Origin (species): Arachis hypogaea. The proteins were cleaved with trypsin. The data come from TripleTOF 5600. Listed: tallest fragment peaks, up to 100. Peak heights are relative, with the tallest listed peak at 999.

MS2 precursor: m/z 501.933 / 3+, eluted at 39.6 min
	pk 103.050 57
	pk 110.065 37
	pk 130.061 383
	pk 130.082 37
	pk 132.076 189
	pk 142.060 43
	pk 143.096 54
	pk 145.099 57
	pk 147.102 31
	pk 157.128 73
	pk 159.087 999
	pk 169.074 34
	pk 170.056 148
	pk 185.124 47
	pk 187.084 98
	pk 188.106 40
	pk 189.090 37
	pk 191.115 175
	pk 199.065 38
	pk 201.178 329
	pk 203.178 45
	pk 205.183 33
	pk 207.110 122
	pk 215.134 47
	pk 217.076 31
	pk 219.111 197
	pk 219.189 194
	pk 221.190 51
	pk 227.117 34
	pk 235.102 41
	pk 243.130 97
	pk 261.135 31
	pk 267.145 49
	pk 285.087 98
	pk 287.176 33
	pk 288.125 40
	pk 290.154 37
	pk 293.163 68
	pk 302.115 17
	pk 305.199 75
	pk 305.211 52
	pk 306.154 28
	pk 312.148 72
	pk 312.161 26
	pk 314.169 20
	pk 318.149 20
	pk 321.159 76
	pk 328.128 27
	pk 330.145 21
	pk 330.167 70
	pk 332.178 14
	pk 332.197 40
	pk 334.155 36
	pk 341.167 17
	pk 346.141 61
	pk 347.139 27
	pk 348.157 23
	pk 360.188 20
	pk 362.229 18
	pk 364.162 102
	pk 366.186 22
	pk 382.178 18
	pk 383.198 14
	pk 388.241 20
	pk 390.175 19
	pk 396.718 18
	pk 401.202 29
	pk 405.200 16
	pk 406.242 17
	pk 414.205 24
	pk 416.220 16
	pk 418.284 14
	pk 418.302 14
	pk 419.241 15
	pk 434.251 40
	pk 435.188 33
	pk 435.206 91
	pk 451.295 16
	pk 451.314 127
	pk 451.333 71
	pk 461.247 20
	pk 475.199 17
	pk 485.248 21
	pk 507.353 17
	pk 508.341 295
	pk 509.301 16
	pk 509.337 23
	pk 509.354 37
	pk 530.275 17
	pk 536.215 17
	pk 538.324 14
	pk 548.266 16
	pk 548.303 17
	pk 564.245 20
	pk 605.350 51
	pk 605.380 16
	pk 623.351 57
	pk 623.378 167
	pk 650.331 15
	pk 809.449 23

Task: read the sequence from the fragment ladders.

Precursor m/z 501.933 at 3+ works out to 1502.777 Da neutral mass.

Stepping through the y ions from the C-terminus, beginning from water plus a proton (19.018):
y1 451.314: +432.296 = K(+304.21)
y2 508.341: +57.027 = G
y3 623.378: +115.037 = D
y4 809.449: +186.071 = W
MH+ - last y ion: 694.34 = a gap of unknown composition

The b series goes from the N-terminus, and its starting value is a proton (1.007):
b2 219.111: +218.104 = tentatively A + F, order unknown
b3 332.197: +113.086 = L/I
b4 461.247: +129.050 = E
b5 548.266: +87.019 = S

Between the cleavages of b 548.266 and y 809.449, by the precursor mass: 147.08 = F

Combined: <gap 218.104>LESFWDGK(itraq8). These steps give only the mass of each gap. Mass does not tell L from I, so L stands for either.

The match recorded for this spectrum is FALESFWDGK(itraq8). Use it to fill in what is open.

- FA: calculated 218.106, observed 218.104
The whole peptide comes to 1502.771 Da, against 1502.777 measured.

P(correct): 0.99
Marked peaks: 508.341 y2; 219.111 b2; 191.115 a2; 623.378 y3; 451.314 y1; 305.211 tag ion; 605.350 y3-H2O; 332.197 b3; 809.449 y4; 461.247 b4; 396.718 y4-NH3++; 548.266 b5